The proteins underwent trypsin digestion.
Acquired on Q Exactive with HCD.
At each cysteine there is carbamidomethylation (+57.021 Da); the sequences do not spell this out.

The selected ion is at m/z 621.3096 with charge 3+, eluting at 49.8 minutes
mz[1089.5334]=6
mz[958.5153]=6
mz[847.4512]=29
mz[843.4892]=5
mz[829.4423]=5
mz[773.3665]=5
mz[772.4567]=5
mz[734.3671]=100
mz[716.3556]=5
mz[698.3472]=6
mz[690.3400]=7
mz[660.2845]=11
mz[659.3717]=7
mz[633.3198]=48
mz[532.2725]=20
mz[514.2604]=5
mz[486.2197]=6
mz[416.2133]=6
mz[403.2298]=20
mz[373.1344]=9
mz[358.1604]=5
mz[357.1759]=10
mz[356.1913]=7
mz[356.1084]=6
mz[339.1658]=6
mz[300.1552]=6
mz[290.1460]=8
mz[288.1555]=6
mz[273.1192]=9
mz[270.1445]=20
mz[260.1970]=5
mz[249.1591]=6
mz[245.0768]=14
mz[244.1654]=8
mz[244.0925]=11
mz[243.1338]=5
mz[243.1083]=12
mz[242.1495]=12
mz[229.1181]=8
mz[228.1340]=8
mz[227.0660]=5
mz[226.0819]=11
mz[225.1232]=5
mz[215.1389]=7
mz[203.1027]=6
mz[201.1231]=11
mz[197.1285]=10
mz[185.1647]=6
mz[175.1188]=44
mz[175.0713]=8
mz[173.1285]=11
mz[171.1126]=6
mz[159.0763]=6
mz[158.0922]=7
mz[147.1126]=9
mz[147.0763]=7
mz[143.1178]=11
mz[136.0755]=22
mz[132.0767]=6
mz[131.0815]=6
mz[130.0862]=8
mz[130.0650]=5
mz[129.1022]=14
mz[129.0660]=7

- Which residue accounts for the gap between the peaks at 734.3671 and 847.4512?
  A gap of 113.0841 fits leucine or isoleucine (L/I), residue mass 113.0841.

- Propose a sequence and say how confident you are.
  SSIQDEINQLTTEIDR (confidence 0.99)

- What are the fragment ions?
  m/z 734.3671: y6
m/z 633.3198: y5
m/z 175.1188: y1
m/z 847.4512: y7
m/z 403.2298: y3
m/z 270.1445: b3-H2O
m/z 532.2725: y4
m/z 245.0768: int(DE)
m/z 242.1495: int(IQ)
m/z 243.1083: int(NQ)
m/z 244.0925: int(QD)
m/z 201.1231: int(SI)
m/z 173.1285: int(SI-CO)
m/z 660.2845: b6
m/z 357.1759: int(IQD)
m/z 197.1285: int(LT-H2O)
m/z 273.1192: y2-NH3
m/z 373.1344: int(QDE)
m/z 290.1460: y2
m/z 228.1340: int(IN)
m/z 175.0713: b2
m/z 229.1181: int(ID)
m/z 356.1913: int(INQ)
m/z 147.0763: a2
m/z 215.1389: int(LT)
m/z 158.0922: y1-NH3
m/z 288.1555: b3
m/z 416.2133: b4
m/z 486.2197: int(IQDE)
m/z 203.1027: int(TT)
m/z 829.4423: y7-H2O
m/z 358.1604: int(DEI)
m/z 716.3556: y6-H2O
m/z 773.3665: b7
m/z 225.1232: int(EI-H2O)
m/z 243.1338: int(EI)
m/z 227.0660: int(DE-H2O)
m/z 514.2604: y4-H2O

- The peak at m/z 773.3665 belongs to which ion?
  The signal at m/z 773.3665 is annotated b7: the first 7 residues (SSIQDEI), charge 1+.